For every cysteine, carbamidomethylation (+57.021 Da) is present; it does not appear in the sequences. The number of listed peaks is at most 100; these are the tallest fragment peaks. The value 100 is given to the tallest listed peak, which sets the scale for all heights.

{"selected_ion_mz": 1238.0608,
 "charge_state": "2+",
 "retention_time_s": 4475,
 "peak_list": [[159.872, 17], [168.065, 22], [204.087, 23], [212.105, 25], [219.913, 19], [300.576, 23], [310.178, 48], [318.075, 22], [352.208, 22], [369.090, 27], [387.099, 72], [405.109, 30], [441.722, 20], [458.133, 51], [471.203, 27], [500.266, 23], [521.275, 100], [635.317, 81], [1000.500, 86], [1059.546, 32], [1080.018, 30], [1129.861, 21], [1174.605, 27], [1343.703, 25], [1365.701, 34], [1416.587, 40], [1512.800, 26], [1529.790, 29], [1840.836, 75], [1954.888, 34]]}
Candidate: (fo)-CESAPGCGVWQRPVIDNPNYK [40%]
Assignments: y2 at 310.178, y4 at 521.275, y5 at 635.317, y9 at 1059.546, y11 at 1343.703, y12 at 1529.790, y17^2 at 1000.500, b2 at 318.075, b3 at 405.109, b12 at 1416.587, b16 at 1840.836, b3-18 at 387.099, b4-18 at 458.133, NP internal at 212.105, PGCGV internal at 471.203

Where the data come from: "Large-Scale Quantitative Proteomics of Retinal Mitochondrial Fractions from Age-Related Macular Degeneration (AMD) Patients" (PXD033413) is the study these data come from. Species of origin: Homo sapiens. Conditions of this sample: material: retinal pigment epithelium, organelle-enriched fraction; clinical group: no AMD (Minnesota Grading System stage 1). The proteins underwent trypsin digestion. MS/MS acquired on Orbitrap Fusion Lumos.